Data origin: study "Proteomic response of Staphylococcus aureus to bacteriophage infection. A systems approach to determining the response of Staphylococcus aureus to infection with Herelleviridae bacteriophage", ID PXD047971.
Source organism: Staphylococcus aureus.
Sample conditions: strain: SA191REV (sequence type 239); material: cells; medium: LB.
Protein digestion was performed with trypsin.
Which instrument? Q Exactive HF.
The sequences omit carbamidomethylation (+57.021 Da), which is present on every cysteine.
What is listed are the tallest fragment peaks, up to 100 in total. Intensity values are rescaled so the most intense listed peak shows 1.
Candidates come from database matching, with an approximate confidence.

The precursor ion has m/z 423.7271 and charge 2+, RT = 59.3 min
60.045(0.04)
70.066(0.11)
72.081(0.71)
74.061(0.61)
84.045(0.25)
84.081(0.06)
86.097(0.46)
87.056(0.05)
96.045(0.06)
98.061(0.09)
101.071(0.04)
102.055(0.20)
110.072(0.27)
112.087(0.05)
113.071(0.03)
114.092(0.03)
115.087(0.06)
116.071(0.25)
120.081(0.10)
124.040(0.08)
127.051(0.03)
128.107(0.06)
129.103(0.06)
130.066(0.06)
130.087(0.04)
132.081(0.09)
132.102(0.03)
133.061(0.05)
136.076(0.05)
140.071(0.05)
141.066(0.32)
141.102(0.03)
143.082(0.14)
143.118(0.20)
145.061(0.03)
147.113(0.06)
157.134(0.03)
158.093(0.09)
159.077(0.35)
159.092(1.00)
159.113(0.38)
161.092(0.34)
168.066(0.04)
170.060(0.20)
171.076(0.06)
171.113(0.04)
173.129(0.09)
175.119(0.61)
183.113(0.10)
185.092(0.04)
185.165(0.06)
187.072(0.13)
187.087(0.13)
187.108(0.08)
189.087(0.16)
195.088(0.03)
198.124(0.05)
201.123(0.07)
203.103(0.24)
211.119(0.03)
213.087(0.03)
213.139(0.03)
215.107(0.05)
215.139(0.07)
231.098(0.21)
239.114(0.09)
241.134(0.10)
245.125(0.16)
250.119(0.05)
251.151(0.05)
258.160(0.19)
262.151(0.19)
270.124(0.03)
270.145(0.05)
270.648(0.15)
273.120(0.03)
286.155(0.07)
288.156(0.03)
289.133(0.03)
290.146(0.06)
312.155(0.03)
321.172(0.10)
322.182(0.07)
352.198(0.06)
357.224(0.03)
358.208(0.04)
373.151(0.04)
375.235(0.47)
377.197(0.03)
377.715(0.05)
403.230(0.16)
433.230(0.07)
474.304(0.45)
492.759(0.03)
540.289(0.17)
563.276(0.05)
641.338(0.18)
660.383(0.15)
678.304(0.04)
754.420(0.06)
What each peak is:
175.119: y1 +R
262.151: y2 +S
375.235: y3 +I
474.304: y4 +V
660.383: y5 +W
187.072: b2 +GE
373.151: b3 +W
158.093: y1-NH3
245.125: y2-NH3
357.224: y3-H2O
358.208: y3-NH3
322.182: y5-NH3^2
159.077: a2
60.045: immonium S
72.081: immonium V
84.045: immonium E-H2O
86.097: immonium L/I
102.055: immonium E
112.087: immonium R-NH3
159.092: immonium W
Suggested sequence: GEWVISR
Conf.: firm
Molecular formula: C38H59N11O11 | Explained intensity: 42% | Backbone bonds with an ion: 5 of 6 | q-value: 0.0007 | Neutral mass: 845.440 Da
Likely co-fragmented peptide: TSVTELTHLDR (3+, m/z 424.56): b2 189.087, b3 288.156, y2 290.146, y3 403.230, y4 540.289, y5 641.338, y6 754.420